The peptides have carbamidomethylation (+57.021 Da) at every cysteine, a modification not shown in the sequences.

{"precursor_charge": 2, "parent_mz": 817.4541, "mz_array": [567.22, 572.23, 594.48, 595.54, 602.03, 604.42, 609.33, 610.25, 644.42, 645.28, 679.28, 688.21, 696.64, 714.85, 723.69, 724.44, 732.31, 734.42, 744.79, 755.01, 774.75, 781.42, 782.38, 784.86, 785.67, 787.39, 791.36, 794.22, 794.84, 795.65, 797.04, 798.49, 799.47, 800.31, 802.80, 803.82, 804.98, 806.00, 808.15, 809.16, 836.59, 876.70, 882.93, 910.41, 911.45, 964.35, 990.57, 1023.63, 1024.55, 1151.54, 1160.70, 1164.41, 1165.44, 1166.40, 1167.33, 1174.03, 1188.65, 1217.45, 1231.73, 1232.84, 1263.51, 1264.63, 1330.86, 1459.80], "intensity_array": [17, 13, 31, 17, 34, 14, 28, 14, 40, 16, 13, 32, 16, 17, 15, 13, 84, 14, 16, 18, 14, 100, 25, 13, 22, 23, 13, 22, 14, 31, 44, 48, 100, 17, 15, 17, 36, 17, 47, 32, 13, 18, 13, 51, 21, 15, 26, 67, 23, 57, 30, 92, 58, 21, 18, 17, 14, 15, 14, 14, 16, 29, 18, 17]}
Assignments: 644.42: y6, 645.28: y6 isotope, 724.44: b7, 732.31: y13^2+, 781.42: y7, 782.38: y7 isotope, 808.15: precursor-H2O^2+, 910.41: y8, 911.45: y8 isotope, 990.57: b9, 1023.63: y9, 1024.55: y9 isotope, 1151.54: y10, 1160.70: b11, 1231.73: b12, 1232.84: b12 isotope, 1264.63: y11, 1330.86: b13, 1459.80: b14
Hits:
* AVAQLQLEHGLAVER: 99%
Precursor error: -0.7 ppm; Share of listed intensity explained: 39%; Protein match: 3,4-dihydroxy-2-butanone kinase (KP509_04G100300, A0A8T2UVN3); Protein's organism: Ceratopteris richardii; Observed mass: 1632.894 Da; Residues the ladder does not order: A1-V2, A3-Q4, G10-L11

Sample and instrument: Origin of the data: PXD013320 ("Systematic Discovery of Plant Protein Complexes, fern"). This sample is of Ceratopteris richardii origin. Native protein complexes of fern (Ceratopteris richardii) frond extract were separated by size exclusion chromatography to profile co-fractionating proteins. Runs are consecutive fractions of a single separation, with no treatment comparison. Experimental condition: run type: fraction series; material: frond extract; extract: native extract, size exclusion chromatography. The protease used was trypsin. Mass spectrometer used: Orbitrap Fusion. Low-resolution MS/MS; allow 0.5 m/z on fragment masses.